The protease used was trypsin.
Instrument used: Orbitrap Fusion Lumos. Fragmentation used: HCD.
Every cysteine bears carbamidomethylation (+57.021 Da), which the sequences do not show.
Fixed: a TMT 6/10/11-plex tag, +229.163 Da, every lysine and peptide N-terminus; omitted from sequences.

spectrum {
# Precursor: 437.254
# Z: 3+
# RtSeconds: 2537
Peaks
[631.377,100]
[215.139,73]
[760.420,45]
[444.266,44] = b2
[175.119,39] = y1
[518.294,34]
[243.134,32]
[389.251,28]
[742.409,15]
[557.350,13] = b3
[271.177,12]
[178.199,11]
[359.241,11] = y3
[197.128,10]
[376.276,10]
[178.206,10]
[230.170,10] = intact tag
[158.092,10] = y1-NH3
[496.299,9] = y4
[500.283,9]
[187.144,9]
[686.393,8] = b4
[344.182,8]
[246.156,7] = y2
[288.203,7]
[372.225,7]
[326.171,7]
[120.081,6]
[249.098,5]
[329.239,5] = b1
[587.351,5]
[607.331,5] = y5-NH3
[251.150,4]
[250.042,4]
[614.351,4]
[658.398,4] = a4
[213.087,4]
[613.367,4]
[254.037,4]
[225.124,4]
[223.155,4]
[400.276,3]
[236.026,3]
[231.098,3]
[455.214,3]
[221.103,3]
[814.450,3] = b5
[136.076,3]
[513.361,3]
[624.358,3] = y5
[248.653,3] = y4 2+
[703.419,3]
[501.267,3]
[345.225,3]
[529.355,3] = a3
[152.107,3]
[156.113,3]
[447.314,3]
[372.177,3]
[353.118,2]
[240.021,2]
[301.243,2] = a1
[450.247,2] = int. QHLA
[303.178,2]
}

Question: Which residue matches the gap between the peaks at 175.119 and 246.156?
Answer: The residue matching the gap of 71.037 is alanine (A), residue mass 71.037.

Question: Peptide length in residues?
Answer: Length: 9 residues.

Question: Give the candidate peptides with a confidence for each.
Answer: VDLEQHLAR (confidence 99%)